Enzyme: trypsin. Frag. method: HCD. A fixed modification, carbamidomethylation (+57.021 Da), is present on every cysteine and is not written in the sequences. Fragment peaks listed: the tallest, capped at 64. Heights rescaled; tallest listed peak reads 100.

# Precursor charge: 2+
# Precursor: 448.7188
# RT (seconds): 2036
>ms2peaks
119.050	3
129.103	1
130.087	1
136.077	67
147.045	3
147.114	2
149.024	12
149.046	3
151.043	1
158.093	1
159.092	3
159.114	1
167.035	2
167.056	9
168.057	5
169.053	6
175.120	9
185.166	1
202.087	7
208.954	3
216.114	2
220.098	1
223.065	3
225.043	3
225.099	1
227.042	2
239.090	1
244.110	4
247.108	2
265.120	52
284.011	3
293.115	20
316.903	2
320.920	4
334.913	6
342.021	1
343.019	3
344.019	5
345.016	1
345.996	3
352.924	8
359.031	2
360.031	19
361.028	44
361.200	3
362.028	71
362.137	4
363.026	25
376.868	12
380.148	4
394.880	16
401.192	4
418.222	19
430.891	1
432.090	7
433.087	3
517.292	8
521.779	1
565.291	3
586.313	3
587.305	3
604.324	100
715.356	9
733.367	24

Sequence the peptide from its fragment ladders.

The precursor, m/z 448.7188 with charge state 2+, has neutral mass 895.423 Da.

Series: y; read from: C-terminus; start: water plus a proton (19.018):
y1 175.120: +156.102 = R
y2 361.200: +186.080 = W
y3 418.222: +57.022 = G
y4 517.292: +99.070 = V
y5 604.324: +87.032 = S
y6 733.367: +129.043 = E
Gap from the last y ion to MH+: 163.06 = Y

Start at 1.007 (a proton) and follow the b series from the N-terminus:
b2 293.115: +292.108 = a gap (could be E + Y, in either order)
b3 380.148: +87.033 = S

The match is YESVGWR (calculated mass 895.419 Da).

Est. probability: 99%
Peak annotations: 136.077 [imm Y]; 158.093 [y1-NH3]; 159.092 [imm W]; 175.120 [y1]; 216.114 [internal GW-CO]; 244.110 [internal GW]; 265.120 [a2]; 293.115 [b2]; 361.200 [y2]; 362.137 [b3-H2O]; 380.148 [b3]; 401.192 [y3-NH3]; 418.222 [y3]; 517.292 [y4]; 586.313 [y5-H2O]; 604.324 [y5]; 715.356 [y6-H2O]; 733.367 [y6]